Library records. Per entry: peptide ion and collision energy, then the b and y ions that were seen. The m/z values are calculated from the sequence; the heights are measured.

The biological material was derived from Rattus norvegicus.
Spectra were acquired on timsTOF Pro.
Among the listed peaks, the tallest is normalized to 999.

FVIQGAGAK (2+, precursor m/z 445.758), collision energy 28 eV
247.144(149) b2
275.171(275) y3
346.208(139) y4
403.230(295) y5
488.287(133) b4
531.289(319) y6
616.345(136) b6
644.373(999) y7
743.441(212) y8

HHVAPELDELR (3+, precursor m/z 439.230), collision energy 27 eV
275.125(999) b2
417.246(214) y3
445.231(262) b4
532.273(987) y4
645.357(583) y5
671.326(476) b6

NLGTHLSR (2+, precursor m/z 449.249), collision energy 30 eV
228.134(394) b2
262.151(426) y2
285.156(490) b3
375.235(280) y3
512.294(257) y4
613.342(234) y5
670.363(999) y6
783.447(234) y7

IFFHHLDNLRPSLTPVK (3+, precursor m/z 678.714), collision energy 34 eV
261.160(999) b2
545.287(725) b4
562.843(549) y10 2+
620.356(605) y11 2+
647.346(422) b10 2+
676.898(373) y12 2+
739.389(570) b12 2+
745.428(676) y13 2+
813.957(366) y14 2+
846.454(457) b14 2+
887.492(626) y15 2+
910.457(774) b7
944.515(253) b16 2+
1124.679(211) y10
1137.584(134) b9
1239.706(338) y11

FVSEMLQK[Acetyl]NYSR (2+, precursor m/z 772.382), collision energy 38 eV
247.144(97) b2
262.151(577) y2
334.176(211) b3
425.214(398) y3
463.219(512) b4
539.257(439) y4
594.259(999) b5
707.343(471) b6
709.363(837) y5
835.402(390) b7
837.421(544) y6
950.505(934) y7
1005.507(81) b8
1081.546(503) y8
1119.550(268) b9
1210.589(447) y9
1282.614(195) b10
1297.620(341) y10

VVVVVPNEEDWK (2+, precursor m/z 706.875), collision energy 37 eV
298.213(564) b3
397.281(846) b4
448.219(664) y3
496.349(277) b5
577.262(215) y4
706.304(105) y5
820.347(277) y6
917.400(999) y7
1016.468(483) y8
1115.537(163) y9
1214.605(421) y10

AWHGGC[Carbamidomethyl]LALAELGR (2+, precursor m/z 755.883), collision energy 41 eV
345.224(293) y3
395.183(420) b3
452.204(406) b4
474.267(999) y4
545.304(440) y5
658.388(433) y6
729.425(340) y7
782.340(453) b7
842.509(60) y8
853.377(393) b8
966.461(186) b9
1037.499(213) b10
1059.562(320) y10
1116.583(127) y11

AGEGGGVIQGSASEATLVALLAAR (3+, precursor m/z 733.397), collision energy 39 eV
317.193(485) y3
430.277(246) y4
528.241(150) b7
543.361(400) y5
614.398(999) y6
641.325(432) b8
686.893(364) y14 2+
713.467(763) y7
769.384(375) b9
826.405(232) b10
826.551(335) y8
913.437(32) b11
927.599(624) y9
984.474(207) b12
998.636(139) y10
1071.506(43) b13
1200.549(253) b14
1271.586(100) b15
1285.747(225) y13

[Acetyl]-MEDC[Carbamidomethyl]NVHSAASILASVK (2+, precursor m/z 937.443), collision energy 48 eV
333.213(863) y3
517.334(783) y5
692.201(465) b5
791.270(693) b6
928.329(500) b7
946.557(534) y10
1083.616(999) y11

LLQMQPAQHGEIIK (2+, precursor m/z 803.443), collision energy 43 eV
355.234(451) b3
373.281(627) y3
486.274(207) b4
559.345(530) y5
614.333(445) b5
696.404(311) y6
824.462(530) y7
992.552(999) y9
1104.562(122) b10
1120.611(165) y10
1251.651(225) y11
1379.710(73) y12

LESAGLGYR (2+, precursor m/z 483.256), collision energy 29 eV
330.166(200) b3
395.204(388) y3
401.203(305) b4
508.288(535) y4
565.309(219) y5
636.346(241) y6
723.378(999) y7
852.421(434) y8

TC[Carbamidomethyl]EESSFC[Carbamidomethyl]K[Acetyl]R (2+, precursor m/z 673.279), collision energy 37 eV
262.086(873) b2
345.224(626) y2
391.128(411) b3
505.255(310) y3
520.171(436) b4
652.324(999) y4
739.356(809) y5
826.388(619) y6
955.430(569) y7
1084.473(708) y8
1244.503(335) y9

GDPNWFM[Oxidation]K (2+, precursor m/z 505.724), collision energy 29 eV
294.148(235) y2
384.151(250) b4
441.217(257) y3
570.231(246) b5
627.296(317) y4
717.299(168) b6
741.339(306) y5
838.392(999) y6